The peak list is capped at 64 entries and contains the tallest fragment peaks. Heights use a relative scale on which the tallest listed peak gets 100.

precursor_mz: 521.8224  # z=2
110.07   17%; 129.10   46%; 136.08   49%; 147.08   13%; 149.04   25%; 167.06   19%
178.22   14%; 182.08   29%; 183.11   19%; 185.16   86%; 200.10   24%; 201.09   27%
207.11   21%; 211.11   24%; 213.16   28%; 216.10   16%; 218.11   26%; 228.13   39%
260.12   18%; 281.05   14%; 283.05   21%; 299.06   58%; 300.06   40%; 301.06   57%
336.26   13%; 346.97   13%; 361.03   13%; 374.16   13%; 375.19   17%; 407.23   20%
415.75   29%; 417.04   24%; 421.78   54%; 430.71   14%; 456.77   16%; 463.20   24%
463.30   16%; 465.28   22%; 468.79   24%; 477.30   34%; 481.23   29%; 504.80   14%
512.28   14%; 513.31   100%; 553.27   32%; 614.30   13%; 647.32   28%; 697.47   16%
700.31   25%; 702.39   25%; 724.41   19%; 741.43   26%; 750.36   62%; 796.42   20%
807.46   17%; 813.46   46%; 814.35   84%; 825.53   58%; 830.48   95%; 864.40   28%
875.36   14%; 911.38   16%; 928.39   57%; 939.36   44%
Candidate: LVKRISQQA (prob. 98%)
PTMs: none
Molecular formula: C45H83N15O13
Bond coverage: 6 of 8
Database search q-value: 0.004
Taxon: Homo sapiens
Precursor neutral mass: 1041.630 Da
Annotated peaks:
185.16: a2
200.10: y2-H2O
201.09: y2-NH3
213.16: b2
218.11: y2
407.23: y7-NH3++
415.75: y7++
456.77: y8-NH3++
465.28: y8++
468.79: b8-NH3++
477.30: b8++
513.31: p-NH3++
697.47: b6
702.39: y6
813.46: y7-NH3
825.53: b7
830.48: y7

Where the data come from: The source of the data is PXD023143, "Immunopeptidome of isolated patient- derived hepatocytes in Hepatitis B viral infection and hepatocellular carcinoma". The sample under study is from Homo sapiens. Conditions of this sample: extract: HLA-I bound peptides (immunoprecipitation). Undigested sample; no protease applied. Instrument: Orbitrap Fusion Lumos, HCD.